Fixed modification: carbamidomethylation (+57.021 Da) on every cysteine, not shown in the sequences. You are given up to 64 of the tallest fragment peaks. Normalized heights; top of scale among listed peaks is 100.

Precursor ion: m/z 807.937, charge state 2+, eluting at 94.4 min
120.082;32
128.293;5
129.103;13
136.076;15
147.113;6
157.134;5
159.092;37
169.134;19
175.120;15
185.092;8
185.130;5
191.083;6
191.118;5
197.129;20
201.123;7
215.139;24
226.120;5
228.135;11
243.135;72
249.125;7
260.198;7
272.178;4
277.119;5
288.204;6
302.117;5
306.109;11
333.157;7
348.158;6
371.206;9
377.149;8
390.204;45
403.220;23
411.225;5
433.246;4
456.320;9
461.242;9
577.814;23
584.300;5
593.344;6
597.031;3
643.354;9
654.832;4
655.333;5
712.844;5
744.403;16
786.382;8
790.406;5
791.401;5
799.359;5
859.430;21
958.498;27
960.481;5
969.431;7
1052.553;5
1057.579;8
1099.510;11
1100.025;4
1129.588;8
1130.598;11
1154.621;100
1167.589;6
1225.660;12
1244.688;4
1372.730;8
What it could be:
#1 IEFAPVVDTTNGPVR (99%)
PTMs: none
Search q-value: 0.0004
Source protein: Carboxylic ester hydrolase (NEMVEDRAFT_v1g160761, A7RN08)
Protein positions: 22-36
Taxon: Nematostella vectensis
Peak identities: 1154.621: y11; 243.135: b2; 390.204: b3; 120.082: immonium F; 958.498: y9; 215.139: a2; 577.814: y11^2; 859.430: y8; 197.129: internal PV; 169.134: internal PV-CO; 744.403: y7; 175.120: y1; 1225.660: y12; 643.354: y6; 461.242: b4; 1372.730: y13; 249.125: internal EF-CO; 348.158: internal EFA; 411.225: internal PVVD; 277.119: internal EF; 433.246: a4

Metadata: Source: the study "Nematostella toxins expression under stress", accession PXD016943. The biological material was derived from Nematostella vectensis. Sample conditions: material: whole polyps (3 females pooled); strain: North Carolina population; treatment: control (20 °C, normal conditions). Digestion enzyme: trypsin. MS instrument: Q Exactive | fragmentation: HCD.